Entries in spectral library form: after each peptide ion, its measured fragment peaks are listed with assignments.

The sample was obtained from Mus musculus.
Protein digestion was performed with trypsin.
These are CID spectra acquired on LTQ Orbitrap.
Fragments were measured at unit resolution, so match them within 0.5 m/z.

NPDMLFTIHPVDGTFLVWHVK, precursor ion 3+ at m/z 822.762
292.21[5]
309.17[9] (b3-H2O)
441.31[5]
458.27[7] (b4)
535.18[5]
554.31[13] (b5-NH3)
569.38[9] (y4)
571.28[8] (b5)
633.36[4] (b11 2+)
668.48[6] (y5)
690.68[5]
699.68[23] (y12 2+)
700.51[9]
701.44[6]
718.41[5] (b6)
741.70[7]
746.93[5]
749.11[10]
752.85[13]
755.07[7]
759.14[11] (y13-H2O 2+)
766.56[6]
768.29[45] (y13 2+)
769.12[12]
774.57[5]
778.91[5]
779.71[12]
781.50[6] (y6)
785.11[48] (y20 3+)
785.78[27]
787.90[5]
791.69[5]
795.08[5]
798.14[12]
802.75[8]
803.91[8]
805.26[7]
808.58[5]
811.23[35]
812.08[22]
875.26[43] (y15 2+)
876.24[14]
891.09[5] (b16-H2O 2+)
897.55[8]
914.59[7]
939.90[15]
940.78[7]
948.83[100] (y16 2+)
949.78[44]
957.86[6]
996.58[5]
1005.27[58] (y17 2+)
1006.23[27]
1070.85[79] (y18 2+)
1071.66[29]
1086.47[7] (y9)
1087.39[6] (y9 M+1)
1128.38[26] (y19 2+)
1129.31[10]
1146.82[6]
1152.79[5]
1160.94[6]
1397.85[5] (y12)
1398.77[6] (y12 M+1)
Conf.: 99%

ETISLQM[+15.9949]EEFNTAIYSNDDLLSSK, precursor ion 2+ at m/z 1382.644
891.66[8] (y8)
978.56[48] (y9)
979.49[20] (y9 M+1)
980.45[10]
1060.43[7] (b9-NH3)
1077.77[9]
1123.52[6] (y10-H2O)
1141.55[100] (y10)
1142.58[62] (y10 M+1)
1143.72[8]
1168.00[7]
1202.74[11]
1206.60[9] (b10-H2O)
1211.44[9] (y21 2+)
1254.56[35] (y11)
1255.69[23] (y11 M+1)
1256.59[8]
1257.92[12]
1268.04[9]
1325.63[30] (y12)
1326.73[16] (y12 M+1)
1329.64[8]
1335.93[9]
1340.10[6]
1348.33[8]
1350.99[11]
1355.88[12]
1356.74[12]
1364.96[38]
1365.97[9]
1404.57[7]
1421.55[8] (b12-H2O)
1422.65[7]
1426.77[15] (y13)
1427.70[18]
1439.72[8] (b12)
1474.81[11]
1475.76[8]
1492.76[8] (b13-H2O)
1493.77[9] (b13-NH3)
1510.76[9] (b13)
1527.14[18]
1540.72[20] (y14)
1541.76[16] (y14 M+1)
1542.78[6]
1587.77[11]
1588.84[9]
1589.80[12]
1605.67[23] (b14-H2O)
1606.71[20] (b14-H2O M+1)
1607.71[12]
1623.82[23] (b14)
1624.82[10] (b14 M+1)
1649.15[6]
1687.93[12] (y15)
1688.94[14] (y15 M+1)
1769.01[9]
1769.90[8]
1770.89[8]
1786.84[9] (b15)
1788.75[7]
1816.79[8] (y16)
1817.94[7] (y16 M+1)
1945.82[8] (y17)
Conf.: 99%

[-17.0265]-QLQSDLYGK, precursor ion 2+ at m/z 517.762
175.19[4]
204.20[5] (y2)
225.21[8] (b2)
242.21[13]
248.28[6]
304.09[6]
353.34[22] (b3)
367.34[11] (y3)
380.42[6]
405.91[9] (y7 2+)
440.21[5]
445.41[4]
446.56[4]
453.36[6]
454.53[5]
462.31[18] (y8 2+ or y4-H2O)
470.69[4]
471.54[5]
472.41[5]
474.57[6]
478.24[4]
480.63[15]
482.71[21]
483.45[6]
486.13[9]
489.43[6]
491.95[18]
494.69[5]
496.60[7]
499.09[9]
500.22[31]
501.22[25]
502.47[9]
503.55[9]
505.82[11]
506.64[8]
507.56[7]
508.99[65] (parent-H2O 2+)
510.16[16]
581.40[5]
584.03[5]
586.07[5]
595.43[8] (y5)
596.56[5]
601.06[4]
607.37[4]
643.36[7]
654.81[6]
658.08[7]
659.33[5]
668.23[7]
670.27[4]
682.55[15] (y6)
683.50[8] (y6 M+1)
720.69[5]
727.94[4]
777.43[4]
789.59[15]
795.51[100]
806.61[6]
831.52[14] (b7)
832.58[5] (b7 M+1)
906.59[5] (y8-NH3)
923.57[5] (y8)
Conf.: 99%